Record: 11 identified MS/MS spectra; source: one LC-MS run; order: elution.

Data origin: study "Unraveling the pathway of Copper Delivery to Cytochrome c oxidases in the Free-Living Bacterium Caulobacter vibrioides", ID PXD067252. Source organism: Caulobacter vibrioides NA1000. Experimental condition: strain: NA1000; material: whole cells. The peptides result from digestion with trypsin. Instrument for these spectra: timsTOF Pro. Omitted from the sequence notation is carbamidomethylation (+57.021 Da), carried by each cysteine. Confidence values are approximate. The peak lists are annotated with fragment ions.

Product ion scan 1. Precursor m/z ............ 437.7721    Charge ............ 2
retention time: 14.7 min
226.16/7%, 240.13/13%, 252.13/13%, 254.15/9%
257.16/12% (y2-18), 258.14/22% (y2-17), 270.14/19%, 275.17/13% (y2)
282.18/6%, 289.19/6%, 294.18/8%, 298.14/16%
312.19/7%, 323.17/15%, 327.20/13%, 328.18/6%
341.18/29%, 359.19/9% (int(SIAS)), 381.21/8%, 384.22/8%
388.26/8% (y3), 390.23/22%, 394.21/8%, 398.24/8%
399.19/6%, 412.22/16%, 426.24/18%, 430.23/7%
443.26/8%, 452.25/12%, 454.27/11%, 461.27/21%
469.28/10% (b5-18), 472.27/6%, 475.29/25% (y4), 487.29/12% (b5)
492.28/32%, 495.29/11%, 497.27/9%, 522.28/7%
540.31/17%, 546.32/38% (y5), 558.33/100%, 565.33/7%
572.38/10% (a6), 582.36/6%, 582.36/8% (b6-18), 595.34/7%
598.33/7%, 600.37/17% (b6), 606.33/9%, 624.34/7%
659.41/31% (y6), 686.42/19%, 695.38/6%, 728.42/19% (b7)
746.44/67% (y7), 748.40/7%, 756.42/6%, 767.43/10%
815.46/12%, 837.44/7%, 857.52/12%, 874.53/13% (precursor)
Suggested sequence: KSIASIQK
P(correct): 99%
Other possibilities: nothing close
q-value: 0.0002
Organism: Caulobacter vibrioides

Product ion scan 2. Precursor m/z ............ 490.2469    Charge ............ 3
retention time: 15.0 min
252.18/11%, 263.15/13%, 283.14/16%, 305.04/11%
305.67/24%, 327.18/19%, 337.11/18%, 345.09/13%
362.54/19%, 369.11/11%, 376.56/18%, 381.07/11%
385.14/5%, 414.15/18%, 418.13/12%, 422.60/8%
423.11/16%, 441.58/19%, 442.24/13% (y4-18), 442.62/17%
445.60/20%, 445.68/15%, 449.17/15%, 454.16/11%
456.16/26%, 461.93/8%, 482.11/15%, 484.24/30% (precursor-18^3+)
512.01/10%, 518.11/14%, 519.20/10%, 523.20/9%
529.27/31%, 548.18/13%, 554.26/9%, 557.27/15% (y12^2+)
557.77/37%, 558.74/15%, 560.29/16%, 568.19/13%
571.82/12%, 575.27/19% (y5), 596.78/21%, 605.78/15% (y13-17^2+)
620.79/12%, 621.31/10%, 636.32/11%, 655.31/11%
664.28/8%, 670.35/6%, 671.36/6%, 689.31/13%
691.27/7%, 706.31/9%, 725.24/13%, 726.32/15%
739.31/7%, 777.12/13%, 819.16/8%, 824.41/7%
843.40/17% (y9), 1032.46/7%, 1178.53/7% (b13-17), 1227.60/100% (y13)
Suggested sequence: QLNGGRPGGGDEGVR
P(correct): 90%
Other possibilities: nothing close
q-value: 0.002
Organism: Caulobacter vibrioides

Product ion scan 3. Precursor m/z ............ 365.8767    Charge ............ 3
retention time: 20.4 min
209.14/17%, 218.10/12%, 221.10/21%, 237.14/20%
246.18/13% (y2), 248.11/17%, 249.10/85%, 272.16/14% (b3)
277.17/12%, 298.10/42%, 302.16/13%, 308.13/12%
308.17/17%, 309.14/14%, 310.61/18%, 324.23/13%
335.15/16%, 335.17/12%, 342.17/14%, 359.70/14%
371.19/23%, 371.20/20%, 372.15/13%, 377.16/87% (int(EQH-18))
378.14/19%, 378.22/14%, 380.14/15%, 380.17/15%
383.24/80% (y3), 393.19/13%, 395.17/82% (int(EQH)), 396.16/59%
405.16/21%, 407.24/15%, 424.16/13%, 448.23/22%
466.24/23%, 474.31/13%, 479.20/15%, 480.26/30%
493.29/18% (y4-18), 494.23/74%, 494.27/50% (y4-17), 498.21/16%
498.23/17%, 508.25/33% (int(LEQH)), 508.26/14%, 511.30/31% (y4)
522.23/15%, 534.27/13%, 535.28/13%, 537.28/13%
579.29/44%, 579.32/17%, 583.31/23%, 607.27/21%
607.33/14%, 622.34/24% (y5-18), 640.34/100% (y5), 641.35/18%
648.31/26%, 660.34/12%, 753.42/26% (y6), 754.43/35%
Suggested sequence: LASALEQHVK
P(correct): 99%
Other possibilities: nothing close
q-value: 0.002
Organism: Caulobacter vibrioides

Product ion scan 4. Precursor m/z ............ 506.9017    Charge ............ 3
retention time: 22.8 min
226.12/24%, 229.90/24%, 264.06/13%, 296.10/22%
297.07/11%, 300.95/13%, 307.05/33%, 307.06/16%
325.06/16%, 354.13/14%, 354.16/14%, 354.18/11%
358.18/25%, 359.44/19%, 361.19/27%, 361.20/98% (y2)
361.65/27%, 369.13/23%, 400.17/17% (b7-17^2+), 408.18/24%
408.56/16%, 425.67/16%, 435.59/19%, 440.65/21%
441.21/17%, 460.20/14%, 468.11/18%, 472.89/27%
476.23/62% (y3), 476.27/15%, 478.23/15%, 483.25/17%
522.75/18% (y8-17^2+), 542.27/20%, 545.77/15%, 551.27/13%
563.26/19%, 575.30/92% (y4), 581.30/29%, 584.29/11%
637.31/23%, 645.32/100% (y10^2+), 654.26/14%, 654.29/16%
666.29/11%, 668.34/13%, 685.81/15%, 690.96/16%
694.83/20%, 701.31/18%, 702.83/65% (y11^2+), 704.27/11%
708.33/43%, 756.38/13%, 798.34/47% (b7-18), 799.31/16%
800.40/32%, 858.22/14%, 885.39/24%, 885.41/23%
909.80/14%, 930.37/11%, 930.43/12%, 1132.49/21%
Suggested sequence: NDEVRDSQVDWR
P(correct): 90%
Other possibilities: nothing close
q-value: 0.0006
Organism: Caulobacter vibrioides

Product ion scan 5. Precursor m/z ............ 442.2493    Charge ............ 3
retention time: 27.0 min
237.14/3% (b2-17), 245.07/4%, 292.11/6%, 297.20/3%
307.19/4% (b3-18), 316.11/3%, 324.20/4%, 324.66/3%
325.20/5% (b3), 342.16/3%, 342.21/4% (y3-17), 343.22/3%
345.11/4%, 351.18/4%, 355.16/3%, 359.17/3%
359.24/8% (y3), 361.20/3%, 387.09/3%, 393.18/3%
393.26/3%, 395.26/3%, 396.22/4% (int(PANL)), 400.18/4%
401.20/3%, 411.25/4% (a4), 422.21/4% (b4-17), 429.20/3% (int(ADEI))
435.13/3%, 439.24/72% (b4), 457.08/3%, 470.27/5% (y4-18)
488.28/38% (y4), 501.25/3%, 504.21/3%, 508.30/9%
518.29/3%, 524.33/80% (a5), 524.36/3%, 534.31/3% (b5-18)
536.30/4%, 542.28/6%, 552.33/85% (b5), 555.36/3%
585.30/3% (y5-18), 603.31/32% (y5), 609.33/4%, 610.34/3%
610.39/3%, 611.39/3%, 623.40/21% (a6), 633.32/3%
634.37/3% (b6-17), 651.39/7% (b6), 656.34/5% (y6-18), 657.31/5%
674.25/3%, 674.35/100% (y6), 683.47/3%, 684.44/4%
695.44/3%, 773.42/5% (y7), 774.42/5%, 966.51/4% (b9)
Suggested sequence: RPANLVADEIAR
P(correct): 99%
Other possibilities: nothing close
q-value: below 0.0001
Organism: Caulobacter vibrioides

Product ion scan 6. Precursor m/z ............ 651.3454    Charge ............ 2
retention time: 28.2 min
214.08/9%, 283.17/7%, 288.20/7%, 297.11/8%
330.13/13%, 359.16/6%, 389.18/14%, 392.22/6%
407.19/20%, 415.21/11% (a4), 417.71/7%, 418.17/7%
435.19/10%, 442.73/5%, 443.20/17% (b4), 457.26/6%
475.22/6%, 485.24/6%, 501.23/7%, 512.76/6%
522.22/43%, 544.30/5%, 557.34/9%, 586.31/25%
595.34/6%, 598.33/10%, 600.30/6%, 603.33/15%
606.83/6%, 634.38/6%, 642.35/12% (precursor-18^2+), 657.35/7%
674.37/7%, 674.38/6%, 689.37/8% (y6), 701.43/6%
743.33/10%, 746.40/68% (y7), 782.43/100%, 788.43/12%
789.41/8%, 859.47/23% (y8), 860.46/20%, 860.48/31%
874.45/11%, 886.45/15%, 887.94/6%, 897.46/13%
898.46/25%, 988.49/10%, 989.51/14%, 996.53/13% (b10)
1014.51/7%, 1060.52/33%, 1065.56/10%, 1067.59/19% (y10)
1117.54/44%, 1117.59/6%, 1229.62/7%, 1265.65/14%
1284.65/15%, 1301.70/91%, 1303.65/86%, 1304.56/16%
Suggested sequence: AYAHIGAIQAMR
P(correct): 90%
Other possibilities: nothing close
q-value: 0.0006
Organism: Caulobacter vibrioides

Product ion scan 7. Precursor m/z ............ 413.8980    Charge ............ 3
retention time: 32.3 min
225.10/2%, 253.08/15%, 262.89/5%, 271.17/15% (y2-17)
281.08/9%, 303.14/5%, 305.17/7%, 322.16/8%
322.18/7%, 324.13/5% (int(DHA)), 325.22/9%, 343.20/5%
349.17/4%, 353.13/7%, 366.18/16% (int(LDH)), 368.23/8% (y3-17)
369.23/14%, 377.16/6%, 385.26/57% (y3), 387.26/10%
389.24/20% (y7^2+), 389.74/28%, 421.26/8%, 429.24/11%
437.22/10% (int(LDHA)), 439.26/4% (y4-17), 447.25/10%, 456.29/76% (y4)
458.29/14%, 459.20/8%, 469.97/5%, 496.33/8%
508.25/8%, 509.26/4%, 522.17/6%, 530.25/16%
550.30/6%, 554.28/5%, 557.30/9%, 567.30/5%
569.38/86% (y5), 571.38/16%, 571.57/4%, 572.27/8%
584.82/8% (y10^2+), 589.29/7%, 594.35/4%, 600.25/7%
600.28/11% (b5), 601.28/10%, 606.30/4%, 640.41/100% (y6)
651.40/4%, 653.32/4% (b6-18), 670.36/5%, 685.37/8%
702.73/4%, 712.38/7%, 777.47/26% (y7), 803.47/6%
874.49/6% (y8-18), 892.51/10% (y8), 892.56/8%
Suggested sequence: AYLDHAIAPLR
P(correct): 99%
Other possibilities: nothing close
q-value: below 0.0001
Organism: Caulobacter vibrioides

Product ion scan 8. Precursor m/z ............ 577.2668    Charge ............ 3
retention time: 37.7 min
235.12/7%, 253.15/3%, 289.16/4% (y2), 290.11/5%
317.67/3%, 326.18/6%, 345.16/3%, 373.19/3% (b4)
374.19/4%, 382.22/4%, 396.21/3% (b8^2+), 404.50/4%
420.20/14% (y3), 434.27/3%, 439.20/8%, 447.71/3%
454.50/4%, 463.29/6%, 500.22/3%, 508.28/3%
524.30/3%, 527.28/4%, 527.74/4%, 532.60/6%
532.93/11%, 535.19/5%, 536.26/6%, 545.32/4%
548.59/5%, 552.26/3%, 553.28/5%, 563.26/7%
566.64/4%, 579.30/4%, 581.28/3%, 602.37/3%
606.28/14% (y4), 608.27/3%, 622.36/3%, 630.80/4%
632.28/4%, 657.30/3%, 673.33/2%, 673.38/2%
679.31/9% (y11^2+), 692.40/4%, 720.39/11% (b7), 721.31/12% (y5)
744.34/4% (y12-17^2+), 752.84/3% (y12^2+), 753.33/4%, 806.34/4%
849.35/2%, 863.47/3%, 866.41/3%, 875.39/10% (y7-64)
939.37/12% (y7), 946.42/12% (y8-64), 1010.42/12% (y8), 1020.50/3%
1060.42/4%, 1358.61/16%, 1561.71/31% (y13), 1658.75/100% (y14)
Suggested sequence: APGFPHLAAM(+15.99)DWMNR
P(correct): 99%
Other possibilities: nothing close
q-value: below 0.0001
Organism: Caulobacter vibrioides

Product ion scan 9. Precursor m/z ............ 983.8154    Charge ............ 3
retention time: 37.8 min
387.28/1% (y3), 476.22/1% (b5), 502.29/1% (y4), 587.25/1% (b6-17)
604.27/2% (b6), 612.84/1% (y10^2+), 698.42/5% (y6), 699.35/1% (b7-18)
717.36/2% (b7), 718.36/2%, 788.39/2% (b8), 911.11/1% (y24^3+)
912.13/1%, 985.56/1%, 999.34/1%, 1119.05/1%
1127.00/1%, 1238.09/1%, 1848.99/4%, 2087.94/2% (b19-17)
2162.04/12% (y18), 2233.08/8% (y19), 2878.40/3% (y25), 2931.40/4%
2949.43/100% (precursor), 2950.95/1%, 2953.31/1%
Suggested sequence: AFAEGQLAPHSADWDENKHFPVDVLR
P(correct): 90%
Other possibilities: nothing close
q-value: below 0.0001
Organism: Caulobacter vibrioides

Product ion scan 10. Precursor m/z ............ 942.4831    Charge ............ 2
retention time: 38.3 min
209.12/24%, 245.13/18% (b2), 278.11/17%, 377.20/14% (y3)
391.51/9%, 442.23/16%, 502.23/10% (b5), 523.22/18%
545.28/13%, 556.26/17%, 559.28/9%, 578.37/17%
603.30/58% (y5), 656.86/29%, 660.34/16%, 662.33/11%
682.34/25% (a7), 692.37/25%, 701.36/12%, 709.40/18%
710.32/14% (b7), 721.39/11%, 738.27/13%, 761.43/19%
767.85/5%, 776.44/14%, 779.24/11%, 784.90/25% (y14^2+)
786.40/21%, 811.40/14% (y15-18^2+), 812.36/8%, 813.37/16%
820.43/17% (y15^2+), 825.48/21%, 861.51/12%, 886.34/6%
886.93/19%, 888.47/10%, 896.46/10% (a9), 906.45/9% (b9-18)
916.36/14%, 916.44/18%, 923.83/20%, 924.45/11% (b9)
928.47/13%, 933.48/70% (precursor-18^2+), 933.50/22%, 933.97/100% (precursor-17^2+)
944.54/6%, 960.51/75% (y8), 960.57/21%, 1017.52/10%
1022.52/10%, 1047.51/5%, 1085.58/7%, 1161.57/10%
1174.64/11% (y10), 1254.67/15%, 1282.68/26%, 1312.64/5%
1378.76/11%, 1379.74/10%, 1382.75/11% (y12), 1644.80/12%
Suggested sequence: LMAADAHTIPLFPETEK
P(correct): 90%
Other possibilities: nothing close
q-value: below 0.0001
Organism: Caulobacter vibrioides

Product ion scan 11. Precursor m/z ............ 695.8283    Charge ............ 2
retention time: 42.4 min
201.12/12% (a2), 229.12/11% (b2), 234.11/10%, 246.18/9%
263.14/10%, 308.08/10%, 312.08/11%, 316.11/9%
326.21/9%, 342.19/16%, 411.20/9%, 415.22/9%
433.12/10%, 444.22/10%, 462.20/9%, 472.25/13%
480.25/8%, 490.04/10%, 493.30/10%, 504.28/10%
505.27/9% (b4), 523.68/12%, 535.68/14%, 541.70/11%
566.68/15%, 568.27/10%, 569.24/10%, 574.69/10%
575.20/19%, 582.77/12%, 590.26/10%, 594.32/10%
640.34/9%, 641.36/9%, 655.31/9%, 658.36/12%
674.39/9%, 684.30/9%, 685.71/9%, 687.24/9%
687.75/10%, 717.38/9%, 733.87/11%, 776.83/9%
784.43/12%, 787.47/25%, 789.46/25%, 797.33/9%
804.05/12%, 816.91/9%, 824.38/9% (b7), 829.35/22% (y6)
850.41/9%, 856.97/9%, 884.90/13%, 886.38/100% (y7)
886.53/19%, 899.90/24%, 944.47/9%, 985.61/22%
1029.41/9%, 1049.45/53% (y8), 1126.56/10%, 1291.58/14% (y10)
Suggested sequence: VELYGFDNFMR
P(correct): 99%
Other possibilities: nothing close
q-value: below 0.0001
Organism: Caulobacter vibrioides